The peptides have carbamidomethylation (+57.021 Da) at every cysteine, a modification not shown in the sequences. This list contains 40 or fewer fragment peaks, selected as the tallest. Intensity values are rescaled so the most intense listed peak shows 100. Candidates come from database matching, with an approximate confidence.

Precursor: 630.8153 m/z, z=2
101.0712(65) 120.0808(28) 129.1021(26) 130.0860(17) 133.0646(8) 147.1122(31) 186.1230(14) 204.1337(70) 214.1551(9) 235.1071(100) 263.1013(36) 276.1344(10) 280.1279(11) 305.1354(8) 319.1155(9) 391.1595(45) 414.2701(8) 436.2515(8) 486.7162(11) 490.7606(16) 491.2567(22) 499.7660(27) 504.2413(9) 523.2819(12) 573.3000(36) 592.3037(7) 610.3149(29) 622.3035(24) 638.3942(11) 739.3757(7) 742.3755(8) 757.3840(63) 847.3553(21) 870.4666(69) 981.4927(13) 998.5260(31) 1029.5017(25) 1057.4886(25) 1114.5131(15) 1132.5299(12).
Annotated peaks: none
Rank 1: unknown
Observed mass: 1259.616 Da

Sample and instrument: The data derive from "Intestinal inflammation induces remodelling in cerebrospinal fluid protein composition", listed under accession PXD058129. Sample: Mus musculus. Experimental condition: material: cerebrospinal fluid; extract: ENRICH-iST bead enrichment. Protease: trypsin. The instrument was Q Exactive.